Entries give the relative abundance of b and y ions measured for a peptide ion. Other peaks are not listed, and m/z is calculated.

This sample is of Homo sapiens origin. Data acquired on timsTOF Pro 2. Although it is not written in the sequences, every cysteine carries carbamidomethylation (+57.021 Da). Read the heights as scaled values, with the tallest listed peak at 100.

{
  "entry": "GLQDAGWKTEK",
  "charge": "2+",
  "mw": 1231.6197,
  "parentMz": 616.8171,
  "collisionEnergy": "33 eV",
  "msms": [[377.203, 100, "y3"], [748.399, 93, "y6"], [819.436, 65, "y7"], [691.377, 57, "y5"], [934.463, 53, "y8"], [505.298, 47, "y4"], [1062.521, 47, "y9"], [728.336, 44, "b7"], [485.235, 40, "b5"], [957.479, 40, "b9"], [1086.521, 31, "b10"], [414.198, 22, "b4"], [299.171, 17, "b3"], [542.257, 9, "b6"]]
}

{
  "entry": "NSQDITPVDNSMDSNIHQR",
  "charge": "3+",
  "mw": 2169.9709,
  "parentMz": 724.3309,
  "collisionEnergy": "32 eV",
  "msms": [[756.847, 100, "y13²⁺"], [807.370, 98, "y14²⁺"], [377.701, 52, "y6²⁺"], [303.178, 40, "y2"], [863.912, 39, "y15²⁺"], [1201.538, 39, "y10"], [440.236, 36, "y3"], [659.299, 36, "b6"], [558.252, 34, "b5"], [445.168, 33, "b4"], [1000.463, 32, "y8"], [708.320, 32, "y12²⁺"], [921.426, 32, "y16²⁺"], [658.786, 31, "y11²⁺"], [1417.590, 26, "b13"], [601.273, 26, "y10²⁺"], [1087.495, 25, "y9"], [330.141, 25, "b3"], [1316.565, 24, "y11"], [985.455, 23, "y17²⁺"], [754.395, 22, "y6"], [869.422, 20, "y7"]]
}

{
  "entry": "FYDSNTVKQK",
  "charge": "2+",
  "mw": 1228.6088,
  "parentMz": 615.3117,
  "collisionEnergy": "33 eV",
  "msms": [[919.484, 100, "y8"], [804.457, 71, "y7"], [717.425, 62, "y6"], [403.266, 44, "y3"], [426.166, 41, "b3"], [627.241, 35, "b5"], [513.198, 33, "b4"], [1082.548, 33, "y9"], [502.335, 29, "y4"], [728.289, 21, "b6"], [603.382, 19, "y5"], [1083.510, 9, "b9"], [955.452, 8, "b8"]]
}

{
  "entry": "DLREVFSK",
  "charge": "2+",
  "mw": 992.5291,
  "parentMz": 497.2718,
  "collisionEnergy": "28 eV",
  "msms": [[613.330, 100, "b5"], [760.399, 48, "b6"], [234.145, 43, "y2"], [480.282, 37, "y4"], [847.431, 33, "b7"], [385.219, 31, "b3"], [381.213, 30, "y3"], [514.262, 30, "b4"], [765.425, 23, "y6"], [609.324, 23, "y5"]]
}

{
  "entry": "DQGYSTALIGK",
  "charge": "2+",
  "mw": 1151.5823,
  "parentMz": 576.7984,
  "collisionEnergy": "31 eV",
  "msms": [[689.419, 100, "y7"], [909.504, 79, "y9"], [317.218, 52, "y3"], [852.483, 29, "y8"], [301.114, 21, "b3"], [501.340, 20, "y5"], [430.302, 19, "y4"], [602.387, 17, "y6"], [836.378, 16, "b8"], [244.093, 14, "b2"], [464.178, 11, "b4"], [949.463, 8, "b9"], [723.294, 4, "b7"]]
}

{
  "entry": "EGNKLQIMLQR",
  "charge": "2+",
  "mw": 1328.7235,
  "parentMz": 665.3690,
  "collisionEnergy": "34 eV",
  "msms": [[901.529, 100, "y7"], [542.293, 93, "b5"], [788.445, 85, "y6"], [429.209, 74, "b4"], [547.302, 59, "y4"], [660.386, 52, "y5"], [670.352, 28, "b6"], [416.262, 28, "y3"], [301.114, 26, "b3"], [1027.560, 23, "b9"], [1029.624, 21, "y8"], [783.436, 18, "b7"], [914.476, 17, "b8"], [303.178, 15, "y2"], [1143.667, 9, "y9"], [1155.619, 5, "b10"]]
}

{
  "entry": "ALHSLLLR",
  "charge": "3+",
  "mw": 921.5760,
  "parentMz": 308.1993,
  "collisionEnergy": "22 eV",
  "msms": [[601.403, 100, "y5"], [401.287, 61, "y3"], [514.371, 36, "y4"], [409.219, 35, "b4"], [322.187, 32, "b3"], [288.203, 29, "y2"], [369.735, 26, "y6²⁺"], [522.303, 24, "b5"], [426.277, 21, "y7²⁺"], [738.462, 20, "y6"]]
}

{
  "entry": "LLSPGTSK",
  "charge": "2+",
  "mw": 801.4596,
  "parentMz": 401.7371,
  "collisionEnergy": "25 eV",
  "msms": [[689.383, 100, "y7"], [335.193, 13, "y3"], [576.299, 5, "y6"], [234.145, 5, "y2"], [227.175, 4, "b2"], [468.282, 4, "b5"], [392.214, 3, "y4"], [656.361, 3, "b7"], [569.329, 3, "b6"], [489.267, 2, "y5"]]
}

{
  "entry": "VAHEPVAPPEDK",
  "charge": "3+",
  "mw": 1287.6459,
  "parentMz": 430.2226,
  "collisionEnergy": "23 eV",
  "msms": [[585.288, 100, "y5"], [656.325, 36, "y6"], [633.336, 34, "b6"], [488.235, 27, "y4"], [293.148, 23, "y5²⁺"], [437.214, 22, "b4"], [534.267, 21, "b5"], [308.172, 18, "b3"], [267.637, 18, "b5²⁺"], [352.690, 15, "b7²⁺"], [328.666, 13, "y6²⁺"], [262.140, 13, "y2"], [704.373, 13, "b7"], [401.216, 12, "b8²⁺"], [755.393, 12, "y7"], [595.296, 11, "y11²⁺"], [981.489, 8, "y9"], [317.171, 8, "b6²⁺"], [559.777, 7, "y10²⁺"], [852.446, 5, "y8"], [391.182, 5, "y3"]]
}

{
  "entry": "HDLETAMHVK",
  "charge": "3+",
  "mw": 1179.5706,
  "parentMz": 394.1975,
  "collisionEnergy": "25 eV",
  "msms": [[514.281, 100, "y4"], [366.177, 91, "b3"], [585.318, 69, "y5"], [495.220, 60, "b4"], [667.305, 47, "b6"], [596.267, 42, "b5"], [246.181, 32, "y2"], [468.206, 31, "b8²⁺"], [253.093, 29, "b2"], [798.345, 29, "b7"], [815.408, 28, "y7"], [686.365, 21, "y6"], [383.240, 20, "y3"], [522.263, 17, "y9²⁺"]]
}

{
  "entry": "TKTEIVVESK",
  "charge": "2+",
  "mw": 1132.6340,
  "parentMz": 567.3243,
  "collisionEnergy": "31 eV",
  "msms": [[904.499, 100, "y8"], [803.451, 51, "y7"], [674.408, 44, "y6"], [230.150, 38, "b2"], [672.393, 31, "b6"], [234.145, 29, "y2"], [561.324, 29, "y5"], [363.187, 26, "y3"], [573.324, 25, "b5"], [771.461, 23, "b7"], [331.198, 16, "b3"], [987.536, 14, "b9"], [460.240, 13, "b4"], [462.256, 13, "y4"], [900.504, 11, "b8"], [1032.594, 10, "y9"]]
}

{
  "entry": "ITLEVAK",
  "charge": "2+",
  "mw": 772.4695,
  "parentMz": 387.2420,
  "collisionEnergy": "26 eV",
  "msms": [[660.393, 100, "y6"], [559.345, 33, "y5"], [317.218, 21, "y3"], [446.261, 19, "y4"], [215.139, 14, "b2"], [218.150, 7, "y2"]]
}

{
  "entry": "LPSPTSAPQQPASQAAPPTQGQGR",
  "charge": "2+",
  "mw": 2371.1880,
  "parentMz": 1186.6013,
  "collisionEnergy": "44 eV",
  "msms": [[1365.687, 100, "y14"], [743.379, 54, "y7"], [840.432, 52, "y8"], [1007.516, 31, "b10"], [879.457, 30, "b9"]]
}

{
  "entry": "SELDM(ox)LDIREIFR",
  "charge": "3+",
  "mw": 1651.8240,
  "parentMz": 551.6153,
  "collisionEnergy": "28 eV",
  "msms": [[718.882, 100, "y11²⁺"], [662.340, 59, "y10²⁺"], [417.253, 40, "y6²⁺"], [474.767, 40, "y7²⁺"], [783.403, 36, "y12²⁺"], [604.826, 18, "y9²⁺"], [833.499, 15, "y6"], [445.193, 13, "b4"], [531.309, 13, "y8²⁺"], [820.339, 12, "b7"], [705.312, 10, "b6"]]
}